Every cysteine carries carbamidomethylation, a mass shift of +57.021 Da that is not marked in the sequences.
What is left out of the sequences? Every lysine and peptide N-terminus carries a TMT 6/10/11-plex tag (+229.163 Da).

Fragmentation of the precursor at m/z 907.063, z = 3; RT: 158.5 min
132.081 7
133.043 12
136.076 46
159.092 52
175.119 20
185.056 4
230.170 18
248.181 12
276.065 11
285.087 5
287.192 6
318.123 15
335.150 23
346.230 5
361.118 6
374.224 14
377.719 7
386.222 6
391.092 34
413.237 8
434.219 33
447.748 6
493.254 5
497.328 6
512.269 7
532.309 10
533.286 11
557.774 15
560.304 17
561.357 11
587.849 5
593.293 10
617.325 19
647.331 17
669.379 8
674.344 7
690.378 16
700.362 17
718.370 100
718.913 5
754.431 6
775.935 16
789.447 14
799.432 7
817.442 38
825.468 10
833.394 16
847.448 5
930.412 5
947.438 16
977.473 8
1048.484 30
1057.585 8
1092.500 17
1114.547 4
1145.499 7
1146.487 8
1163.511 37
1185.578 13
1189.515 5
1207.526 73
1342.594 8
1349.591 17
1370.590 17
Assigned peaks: 175.119 is y1; 335.150 is y2; 434.219 is y3; 533.286 is y4; 647.331 is y5; 833.394 is y7; 947.438 is y8; 1048.484 is y9; 1163.511 is y10; 1349.591 is y11; 287.192 is b1; 374.224 is b2; 560.304 is b3; 617.325 is b4; 718.370 is b5; 817.442 is b6; 977.473 is b7; 1092.500 is b8; 1207.526 is b9; 1370.590 is b10; 318.123 is y2-NH3; 930.412 is y8-NH3; 1145.499 is y10-H2O; 1146.487 is y10-NH3; 700.362 is b5-H2O; 799.432 is b6-H2O; 1189.515 is b9-H2O; 346.230 is a2; 532.309 is a3; 690.378 is a5; 789.447 is a6; 1342.594 is a10; 276.065 is internal CD; 391.092 is internal CDD; 133.043 is imm(C(cam)); 136.076 is imm(Y); 159.092 is imm(W); 230.170 is intact tag
Leading candidate: GSWGTVCDDYWDTNDANVVCR
P(correct): 95%
Mods: only the fixed ones | Formula: C112[13C]4H168N31[15N]O40S2 | Share of listed intensity explained: 80% | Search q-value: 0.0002

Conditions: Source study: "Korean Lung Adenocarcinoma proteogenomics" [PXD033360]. The sample was obtained from Homo sapiens. Conditions of this sample: material: lung tissue; clinical group: never-smoker lung adenocarcinoma without EGFR or ALK alteration; extract: tryptic peptides, high-pH reversed-phase fraction, global proteome; fraction: 24. Cleavage enzyme: trypsin. Fragmentation by HCD; spectra measured on Q Exactive.